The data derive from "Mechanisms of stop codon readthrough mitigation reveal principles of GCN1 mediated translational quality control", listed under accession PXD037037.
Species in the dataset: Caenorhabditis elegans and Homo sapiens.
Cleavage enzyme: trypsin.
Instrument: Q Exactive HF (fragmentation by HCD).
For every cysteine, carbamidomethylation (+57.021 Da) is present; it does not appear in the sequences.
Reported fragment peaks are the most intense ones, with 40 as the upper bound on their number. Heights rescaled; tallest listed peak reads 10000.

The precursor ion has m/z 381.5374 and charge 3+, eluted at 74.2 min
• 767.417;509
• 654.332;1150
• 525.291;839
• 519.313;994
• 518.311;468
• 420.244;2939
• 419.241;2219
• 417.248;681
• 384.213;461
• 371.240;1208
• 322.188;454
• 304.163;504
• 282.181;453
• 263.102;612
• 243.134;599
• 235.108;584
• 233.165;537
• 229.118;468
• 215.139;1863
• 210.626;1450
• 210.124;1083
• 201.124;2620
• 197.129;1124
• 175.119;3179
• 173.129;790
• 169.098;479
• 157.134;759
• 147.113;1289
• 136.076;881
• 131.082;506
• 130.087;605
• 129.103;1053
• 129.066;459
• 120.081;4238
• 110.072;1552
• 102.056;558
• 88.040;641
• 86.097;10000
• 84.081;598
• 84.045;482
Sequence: IFDLENHVR 99%
Modifications: none | Calculated monoisotopic mass: 1141.5880 Da | Matched intensity: 60% | Bonds covered: 4 of 8 | Taxon: Caenorhabditis elegans
Peak labels: E-H2O immonium at 84.045, L/I immonium at 86.097, D immonium at 88.040, E immonium at 102.056, H immonium at 110.072, F immonium at 120.081, y1 at 175.119, internal DL-CO at 201.124, internal LE-CO at 215.139, internal DL at 229.118, a2 at 233.165, internal FD-CO at 235.108, internal LE at 243.134, internal FD at 263.102, y6++ at 384.213, y4 at 525.291, y5 at 654.332, y6 at 767.417